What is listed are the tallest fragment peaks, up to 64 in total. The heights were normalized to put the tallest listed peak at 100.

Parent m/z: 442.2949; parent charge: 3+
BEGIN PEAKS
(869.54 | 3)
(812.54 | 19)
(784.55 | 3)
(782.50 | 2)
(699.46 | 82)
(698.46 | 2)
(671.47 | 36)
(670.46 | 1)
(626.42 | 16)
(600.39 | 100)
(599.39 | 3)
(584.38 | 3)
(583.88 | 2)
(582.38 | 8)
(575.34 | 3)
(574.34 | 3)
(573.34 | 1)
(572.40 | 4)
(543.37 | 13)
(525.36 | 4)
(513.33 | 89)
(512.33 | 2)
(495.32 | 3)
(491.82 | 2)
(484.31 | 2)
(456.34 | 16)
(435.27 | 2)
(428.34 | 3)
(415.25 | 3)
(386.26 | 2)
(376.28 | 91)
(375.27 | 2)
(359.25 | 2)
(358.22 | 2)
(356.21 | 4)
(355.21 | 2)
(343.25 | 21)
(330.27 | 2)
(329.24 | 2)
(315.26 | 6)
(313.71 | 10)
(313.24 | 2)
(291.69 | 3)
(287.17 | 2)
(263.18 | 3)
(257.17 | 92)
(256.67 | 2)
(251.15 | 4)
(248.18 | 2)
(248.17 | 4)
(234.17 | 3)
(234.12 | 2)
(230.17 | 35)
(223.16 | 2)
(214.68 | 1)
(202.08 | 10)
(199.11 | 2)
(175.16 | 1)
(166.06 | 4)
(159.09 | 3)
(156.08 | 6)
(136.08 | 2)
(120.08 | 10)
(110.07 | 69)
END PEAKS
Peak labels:
110.07  Imm-H
223.16  internal-IH-28
230.17  intact tag
251.15  internal-IH
257.17  y2^2
313.71  y3^2
315.26  a1
343.25  b1
376.28  y1
428.34  a2
435.27  y6^2
456.34  b2
491.82  y7^2
495.32  y2-18
513.33  y2
525.36  b3-18
543.37  b3
572.40  a4
582.38  b4-18
600.39  b4
626.42  y3
671.47  a5
699.46  b5
782.50  y5
784.55  a6
812.54  b6
869.54  y6
Rank 1: (+229.16)-LISGVIHK(+229.16)
Estimated probability: 0.99
Calculated mass: 1323.8644 Da | Precursor mass error: -1.2 ppm | Backbone bonds with an ion: 7 of 7 | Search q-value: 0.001 | Residues the ladder does not order: none

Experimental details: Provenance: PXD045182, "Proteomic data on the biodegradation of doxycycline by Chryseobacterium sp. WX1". Species of origin: Chryseobacterium sp. P567. The peptides come from proteins digested with trypsin. Spectra were acquired by HCD fragmentation; the instrument was Orbitrap Exploris 480.